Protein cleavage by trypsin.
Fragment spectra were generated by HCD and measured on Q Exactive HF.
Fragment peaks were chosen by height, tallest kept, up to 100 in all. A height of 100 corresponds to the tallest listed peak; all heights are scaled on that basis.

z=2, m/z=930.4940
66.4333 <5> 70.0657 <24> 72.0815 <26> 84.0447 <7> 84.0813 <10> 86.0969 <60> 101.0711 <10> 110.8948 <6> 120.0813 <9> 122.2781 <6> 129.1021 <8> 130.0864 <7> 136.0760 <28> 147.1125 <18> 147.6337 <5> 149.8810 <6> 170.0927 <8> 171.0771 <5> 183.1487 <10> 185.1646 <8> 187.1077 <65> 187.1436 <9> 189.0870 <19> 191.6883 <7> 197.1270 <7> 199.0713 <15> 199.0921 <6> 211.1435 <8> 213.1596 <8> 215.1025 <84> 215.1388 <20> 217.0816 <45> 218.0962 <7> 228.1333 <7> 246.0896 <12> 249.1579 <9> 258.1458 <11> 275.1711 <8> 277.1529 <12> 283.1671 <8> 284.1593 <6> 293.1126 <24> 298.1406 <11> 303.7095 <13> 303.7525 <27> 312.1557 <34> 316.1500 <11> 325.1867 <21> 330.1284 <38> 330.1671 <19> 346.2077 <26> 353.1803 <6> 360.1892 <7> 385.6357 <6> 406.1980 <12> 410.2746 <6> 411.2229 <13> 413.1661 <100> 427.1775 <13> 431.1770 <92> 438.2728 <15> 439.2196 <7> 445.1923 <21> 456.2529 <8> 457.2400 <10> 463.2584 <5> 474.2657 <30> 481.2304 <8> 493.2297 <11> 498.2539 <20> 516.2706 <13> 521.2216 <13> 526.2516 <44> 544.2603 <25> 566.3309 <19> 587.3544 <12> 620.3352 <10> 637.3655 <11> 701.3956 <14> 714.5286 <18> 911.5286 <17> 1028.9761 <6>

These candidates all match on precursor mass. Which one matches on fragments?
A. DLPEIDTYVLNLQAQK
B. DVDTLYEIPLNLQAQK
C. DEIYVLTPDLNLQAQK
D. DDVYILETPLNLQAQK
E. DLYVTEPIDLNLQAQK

Option: B; peptide: DVDTLYEIPLNLQAQK. Number of matched b and y ions: 6 for A, 11 for B, 7 for C, 8 for D and 6 for E.

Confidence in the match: 99%
Peak labels: 70.0657 is imm(P), 72.0815 is imm(V), 84.0447 is imm(E-H2O), 84.0813 is imm(K-NH3), 86.0969 is imm(L/I), 101.0711 is imm(Q), 129.1021 is y(1)-H2O+, 130.0864 is y(1)-NH3+, 136.0760 is imm(Y), 147.1125 is y(1)+, 183.1487 is internal IP-CO, 187.1077 is a(2)+, 187.1436 is internal TL-CO, 189.0870 is internal DT-CO, 197.1270 is internal TL-H2O, 199.0713 is internal DT-H2O, 211.1435 is internal IP, 215.1025 is b(2)+, 215.1388 is internal TL, 217.0816 is internal DT, 228.1333 is internal LN, 249.1579 is internal LY-CO, 258.1458 is y(2)-NH3+, 275.1711 is y(2)+, 277.1529 is internal LY, 293.1126 is internal YE, 298.1406 is internal VDT-H2O, 312.1557 is internal DTL-H2O, 316.1500 is internal VDT, 325.1867 is internal PLN, 330.1284 is b(3)+, 330.1671 is internal DTL, 346.2077 is y(3)+, 406.1980 is internal LYE, 413.1661 is b(4)-H2O+, 431.1770 is b(4)+, 438.2728 is internal IPLN, 456.2529 is y(4)-H2O+, 457.2400 is y(4)-NH3+, 474.2657 is y(4)+, 493.2297 is internal DTLY, 526.2516 is b(5)-H2O+, 544.2603 is b(5)+, 566.3309 is internal PLNLQ, 587.3544 is y(5)+, 637.3655 is internal PLNLQA, 701.3956 is y(6)+, 911.5286 is y(8)+